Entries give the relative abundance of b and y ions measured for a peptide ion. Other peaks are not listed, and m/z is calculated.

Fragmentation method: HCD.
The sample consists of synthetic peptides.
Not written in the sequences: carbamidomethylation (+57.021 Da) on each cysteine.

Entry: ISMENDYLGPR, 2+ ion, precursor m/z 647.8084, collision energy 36
175.119:0.90 y1
201.123:1.00 b2
272.172:0.09 y2
303.174:0.01 y5 2+
329.193:0.49 y3
442.277:0.55 y4
605.341:0.58 y5
720.367:0.67 y6
834.410:1.00 y7
963.453:0.96 y8
1094.494:0.51 y9
1181.526:0.73 y10

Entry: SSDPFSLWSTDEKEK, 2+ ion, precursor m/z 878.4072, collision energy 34
147.113:0.10 y1
175.071:0.06 b2
276.155:0.17 y2
290.098:0.21 b3
387.151:0.16 b4
404.250:0.23 y3
511.743:0.03 y8 2+
533.293:0.32 y4
534.219:0.10 b5
611.801:0.03 y10 2+
621.251:0.14 b6
648.320:0.18 y5
685.335:0.05 y11 2+
733.862:0.41 y12 2+
749.368:0.23 y6
791.375:0.06 y13 2+
836.400:0.83 y7
920.415:0.03 b8
1007.447:0.01 b9
1022.479:1.00 y8
1135.563:0.35 y9
1222.595:0.50 y10
1369.663:0.14 y11
1466.716:0.10 y12

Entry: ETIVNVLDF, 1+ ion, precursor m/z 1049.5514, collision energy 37
166.086:0.14 y1
231.098:0.98 b2
281.113:0.23 y2
344.182:1.00 b3
443.250:0.35 b4
557.293:0.21 b5
656.361:0.14 b6

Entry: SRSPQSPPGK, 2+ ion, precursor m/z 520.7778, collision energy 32
147.113:0.28 y1
204.134:0.06 y2
244.140:0.09 b2
301.187:0.36 y3
322.162:0.15 b6 2+
331.172:0.10 b3
355.695:0.04 y7 2+
370.688:0.22 b7 2+
398.240:0.97 y4
419.214:0.04 b8 2+
485.272:0.15 y5
556.284:0.29 b5
643.316:1.00 b6
710.383:0.11 y7
740.369:0.08 b7
797.415:0.11 y8
894.443:0.19 b9